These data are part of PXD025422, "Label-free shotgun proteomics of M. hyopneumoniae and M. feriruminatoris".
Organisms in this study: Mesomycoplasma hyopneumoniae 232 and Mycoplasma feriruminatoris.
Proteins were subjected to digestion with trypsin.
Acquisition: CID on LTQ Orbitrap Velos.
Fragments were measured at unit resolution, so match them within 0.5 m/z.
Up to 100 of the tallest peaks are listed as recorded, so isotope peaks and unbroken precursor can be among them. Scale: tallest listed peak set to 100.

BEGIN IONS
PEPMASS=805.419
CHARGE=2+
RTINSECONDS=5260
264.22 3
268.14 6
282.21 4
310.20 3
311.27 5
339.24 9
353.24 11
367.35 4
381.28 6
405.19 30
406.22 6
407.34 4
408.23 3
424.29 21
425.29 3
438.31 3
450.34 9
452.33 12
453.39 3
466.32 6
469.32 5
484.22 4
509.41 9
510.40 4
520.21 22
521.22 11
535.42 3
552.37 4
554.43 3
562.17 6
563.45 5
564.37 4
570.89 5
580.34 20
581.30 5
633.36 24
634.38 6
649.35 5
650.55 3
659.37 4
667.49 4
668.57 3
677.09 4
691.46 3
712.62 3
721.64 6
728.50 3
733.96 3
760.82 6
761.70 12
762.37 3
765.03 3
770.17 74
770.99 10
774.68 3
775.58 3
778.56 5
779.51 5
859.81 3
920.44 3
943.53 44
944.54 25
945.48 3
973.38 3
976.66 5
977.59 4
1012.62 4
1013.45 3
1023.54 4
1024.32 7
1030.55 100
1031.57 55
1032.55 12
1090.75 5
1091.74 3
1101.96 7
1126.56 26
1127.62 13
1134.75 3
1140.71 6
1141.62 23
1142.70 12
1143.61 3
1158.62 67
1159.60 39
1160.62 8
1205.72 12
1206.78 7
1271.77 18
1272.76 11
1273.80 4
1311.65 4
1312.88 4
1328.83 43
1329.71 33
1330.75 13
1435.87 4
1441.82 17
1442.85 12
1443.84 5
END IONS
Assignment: APLGLQSFYLDTER
Estimated probability: 99%
Competing matches: none
Theoretical neutral mass: 1608.8148 Da
Explained intensity: 71%
Bond coverage: 11 of 13
Source protein: Uncharacterized protein (mhp493, Q600G2)
Position in protein: 975-988
Organism: Mesomycoplasma hyopneumoniae
Neutral mass: 1608.823 Da
Residues whose order the peaks leave open: F8-Y9, T12-E13
Peak assignments: 1030.55: y8, 770.17: y13++, 1158.62: y9, 1031.57: y8 isotope, 943.53: y7, 1328.83: y11, 1159.60: y9 isotope, 1329.71: y11 isotope, 405.19: y3, 944.54: y7 isotope, 633.36: y5, 1141.62: y9-NH3, 520.21: y4, 424.29: a5, 580.34: b6, 1271.77: y10, 1441.82: y12, 1205.72: b11, 452.33: b5, 1442.85: y12 isotope, 1142.70: y9-NH3 isotope, 1272.76: y10 isotope, 339.24: b4, 1206.78: b11 isotope, 406.22: y3 isotope, 634.38: y5 isotope, 1090.75: b10, 581.30: b6 isotope, 563.45: b6-NH3, 649.35: b7-H2O, 311.27: a4, 1012.62: y8-H2O, 282.21: b3, 977.59: b9, 1435.87: b13, 552.37: a6, 1311.65: y11-NH3, 667.49: b7, 453.39: b5 isotope, 264.22: b3-H2O, 1091.74: b10 isotope